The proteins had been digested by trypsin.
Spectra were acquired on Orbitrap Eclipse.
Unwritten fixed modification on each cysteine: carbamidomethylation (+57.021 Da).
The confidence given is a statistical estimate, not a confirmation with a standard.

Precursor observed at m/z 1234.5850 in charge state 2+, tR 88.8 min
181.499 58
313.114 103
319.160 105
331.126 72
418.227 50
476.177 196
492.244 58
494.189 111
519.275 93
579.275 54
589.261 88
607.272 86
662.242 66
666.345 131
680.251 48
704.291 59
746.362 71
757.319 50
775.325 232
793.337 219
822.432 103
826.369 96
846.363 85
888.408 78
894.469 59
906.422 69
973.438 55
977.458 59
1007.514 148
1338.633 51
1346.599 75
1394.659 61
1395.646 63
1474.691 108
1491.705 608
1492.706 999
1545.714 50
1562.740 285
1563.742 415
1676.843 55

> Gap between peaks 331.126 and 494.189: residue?
Between the peaks lies a gap of 163.063, matching tyrosine (Y), for which the residue mass is 163.063.

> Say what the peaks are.
319.160 y3 | 418.227 y4 | 519.275 y5 | 666.345 y6 | 822.432 y8 | 1007.514 y10 | 1394.659 y15 | 1491.705 y16 | 746.362 y16 2+ | 1562.740 y17 | 331.126 b4 | 494.189 b5 | 607.272 b6 | 793.337 b8 | 906.422 b9 | 977.458 b10 | 1474.691 y16-NH3 | 1545.714 y17-NH3 | 313.114 b4-H2O | 476.177 b5-H2O | 589.261 b6-H2O | 704.291 b7-H2O | 775.325 b8-H2O | 888.408 b9-H2O | 579.275 a6 | 1492.706 y16 iso1 | 1563.742 y17 iso1

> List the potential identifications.
1. DGGTYIDAIAPGGSADNAGVFTVGDK (confident)

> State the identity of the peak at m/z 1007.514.
The peak at m/z 1007.514 is y10: the last 10 residues (NAGVFTVGDK), charge 1+.